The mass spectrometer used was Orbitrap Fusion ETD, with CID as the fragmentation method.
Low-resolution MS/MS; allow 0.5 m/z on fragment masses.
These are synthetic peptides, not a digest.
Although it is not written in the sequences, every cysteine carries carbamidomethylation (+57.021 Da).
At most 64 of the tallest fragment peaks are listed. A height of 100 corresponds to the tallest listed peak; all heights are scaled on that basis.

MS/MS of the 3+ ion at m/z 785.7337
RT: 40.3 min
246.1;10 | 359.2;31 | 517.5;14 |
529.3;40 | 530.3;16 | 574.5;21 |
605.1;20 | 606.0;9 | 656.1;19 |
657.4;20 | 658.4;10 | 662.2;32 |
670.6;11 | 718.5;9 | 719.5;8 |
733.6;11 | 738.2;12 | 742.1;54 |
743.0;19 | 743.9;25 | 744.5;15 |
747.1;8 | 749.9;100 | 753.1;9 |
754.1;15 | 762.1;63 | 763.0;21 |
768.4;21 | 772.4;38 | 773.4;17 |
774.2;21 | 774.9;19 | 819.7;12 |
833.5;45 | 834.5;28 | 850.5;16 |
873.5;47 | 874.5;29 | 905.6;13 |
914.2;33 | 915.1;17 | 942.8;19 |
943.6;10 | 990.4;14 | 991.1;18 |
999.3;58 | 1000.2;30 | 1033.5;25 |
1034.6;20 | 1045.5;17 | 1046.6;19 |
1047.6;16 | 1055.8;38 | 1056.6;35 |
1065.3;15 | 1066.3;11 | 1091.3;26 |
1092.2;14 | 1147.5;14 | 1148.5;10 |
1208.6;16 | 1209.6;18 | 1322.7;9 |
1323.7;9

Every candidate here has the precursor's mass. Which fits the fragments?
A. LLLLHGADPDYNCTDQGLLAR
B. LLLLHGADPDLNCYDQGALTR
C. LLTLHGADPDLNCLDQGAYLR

Candidate A. b and y ion matches: 27 for A, 10 for B and 10 for C.

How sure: very strong, 99%
Annotation:
y13^2: 762.1
b18^2: 999.3
b13^2: 742.1
y8: 873.5
b8: 833.5
y5: 529.3
b19^2: 1055.8
y7: 772.4
b16^2: 914.2
b12^2: 662.2
y3: 359.2
y8+i: 874.5
b8+i: 834.5
b20^2: 1091.3
y9: 1033.5
y10^2: 574.5
y9+i: 1034.6
b11^2: 605.1
y6: 657.4
b19-H2O^2: 1046.6
y11^2: 656.1
b10: 1045.5
y7+i: 773.4
y5+i: 530.3
b11: 1208.6
y19^2: 1065.3
y9^2: 517.5
y10: 1147.5
y14^2: 819.7
y6+i: 658.4
y2: 246.1
y10+i: 1148.5
b7: 718.5
b12: 1322.7